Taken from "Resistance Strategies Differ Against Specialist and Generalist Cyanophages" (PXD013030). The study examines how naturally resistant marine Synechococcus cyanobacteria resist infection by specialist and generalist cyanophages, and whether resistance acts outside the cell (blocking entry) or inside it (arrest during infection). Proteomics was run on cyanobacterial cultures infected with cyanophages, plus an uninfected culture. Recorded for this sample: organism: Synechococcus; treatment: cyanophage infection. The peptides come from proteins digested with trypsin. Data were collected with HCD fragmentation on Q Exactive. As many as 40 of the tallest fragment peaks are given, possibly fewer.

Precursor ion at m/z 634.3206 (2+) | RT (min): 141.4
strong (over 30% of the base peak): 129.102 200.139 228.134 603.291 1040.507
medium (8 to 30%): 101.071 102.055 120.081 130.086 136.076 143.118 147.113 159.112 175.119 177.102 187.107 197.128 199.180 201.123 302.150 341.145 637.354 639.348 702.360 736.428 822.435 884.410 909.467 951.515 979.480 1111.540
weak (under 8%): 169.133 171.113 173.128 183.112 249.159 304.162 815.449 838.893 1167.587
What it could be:
  (+57.02)-VAMSGLNDLYK, medium
Observed mass: 1266.627 Da
Peak identities: 129.102: a1; 200.139: a2; 228.134: b2; 1040.507: y9; 909.467: y8; 136.076: Imm-Y; 147.113: y1; 1111.540: y10; 822.435: y7; 143.118: internal GL-CO; 130.086: y1-NH3; 171.113: internal GL